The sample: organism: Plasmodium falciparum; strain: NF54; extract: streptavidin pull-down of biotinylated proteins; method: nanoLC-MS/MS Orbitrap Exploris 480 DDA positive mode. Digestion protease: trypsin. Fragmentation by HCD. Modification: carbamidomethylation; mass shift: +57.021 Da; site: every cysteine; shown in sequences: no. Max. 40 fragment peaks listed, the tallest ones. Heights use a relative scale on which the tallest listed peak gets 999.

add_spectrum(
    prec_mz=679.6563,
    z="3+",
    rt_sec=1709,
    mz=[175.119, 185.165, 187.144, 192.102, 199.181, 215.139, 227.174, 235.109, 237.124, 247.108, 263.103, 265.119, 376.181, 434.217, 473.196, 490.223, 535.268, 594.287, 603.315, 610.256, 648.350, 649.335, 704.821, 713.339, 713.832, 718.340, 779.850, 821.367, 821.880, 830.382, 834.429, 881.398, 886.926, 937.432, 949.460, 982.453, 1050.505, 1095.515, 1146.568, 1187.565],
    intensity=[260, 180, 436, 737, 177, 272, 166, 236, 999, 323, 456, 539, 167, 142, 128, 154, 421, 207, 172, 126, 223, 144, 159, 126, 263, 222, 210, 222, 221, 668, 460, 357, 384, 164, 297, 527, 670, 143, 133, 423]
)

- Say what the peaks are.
  y1 +R = 175.12 | y3 +CV = 434.22 | y4 +T = 535.27 | y5 +I = 648.35 | y6 +W = 834.43 | y7 +D = 949.46 | y8 +T = 1050.51 | y9 +H = 1187.57 | y12 2+ +DQQ = 779.85 | y13 2+ +T = 830.38 | y14 2+ +I = 886.93 | b2 +YT = 265.12 | b5 +ITD = 594.29 | y11-H2O 2+ = 713.34 | y11-NH3 2+ = 713.83 | y13-H2O 2+ = 821.37 | y13-NH3 2+ = 821.88 | b2-H2O = 247.11 | a2 = 237.12 | internal TI-CO = 187.14 | internal TI = 215.14

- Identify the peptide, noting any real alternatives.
  YTITDQQHTDWITCVR (0.99)

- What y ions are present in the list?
  y1, y3, y4, y5, y6, y7, y8, y9, y12, y13 and y14.

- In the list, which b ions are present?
  b2 and b5.